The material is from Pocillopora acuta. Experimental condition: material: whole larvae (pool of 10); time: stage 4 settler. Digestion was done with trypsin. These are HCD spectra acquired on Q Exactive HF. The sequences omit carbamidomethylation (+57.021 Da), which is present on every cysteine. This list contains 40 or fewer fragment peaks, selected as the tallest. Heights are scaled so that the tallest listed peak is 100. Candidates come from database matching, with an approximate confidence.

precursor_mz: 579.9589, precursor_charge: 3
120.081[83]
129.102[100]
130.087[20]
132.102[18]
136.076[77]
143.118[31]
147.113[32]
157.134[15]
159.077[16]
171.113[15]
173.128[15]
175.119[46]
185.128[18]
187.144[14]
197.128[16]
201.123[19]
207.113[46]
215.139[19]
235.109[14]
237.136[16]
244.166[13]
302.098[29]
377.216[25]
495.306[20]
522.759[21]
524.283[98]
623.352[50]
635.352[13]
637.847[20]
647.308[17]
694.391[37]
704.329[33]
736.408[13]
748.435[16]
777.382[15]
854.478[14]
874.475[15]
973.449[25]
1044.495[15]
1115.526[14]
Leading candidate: GLKLDEDSDAAVFTTR
Est. probability: 0.90
Not ruled out: -
Bonds covered: 7 of 15 | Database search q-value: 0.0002 | Observed mass: 1736.855 Da
Peak labels:
120.081[83] (imm. F)
129.102[100] (unassigned)
130.087[20] (unassigned)
132.102[18] (unassigned)
136.076[77] (unassigned)
143.118[31] (a2)
147.113[32] (unassigned)
157.134[15] (unassigned)
159.077[16] (unassigned)
171.113[15] (b2)
173.128[15] (unassigned)
175.119[46] (y1)
185.128[18] (unassigned)
187.144[14] (unassigned)
197.128[16] (unassigned)
201.123[19] (unassigned)
207.113[46] (unassigned)
215.139[19] (unassigned)
235.109[14] (unassigned)
237.136[16] (unassigned)
244.166[13] (unassigned)
302.098[29] (unassigned)
377.216[25] (y3)
495.306[20] (unassigned)
522.759[21] (unassigned)
524.283[98] (y4)
623.352[50] (y5)
635.352[13] (unassigned)
637.847[20] (unassigned)
647.308[17] (unassigned)
694.391[37] (y6)
704.329[33] (unassigned)
736.408[13] (unassigned)
748.435[16] (unassigned)
777.382[15] (unassigned)
854.478[14] (unassigned)
874.475[15] (unassigned)
973.449[25] (b9)
1044.495[15] (b10)
1115.526[14] (b11)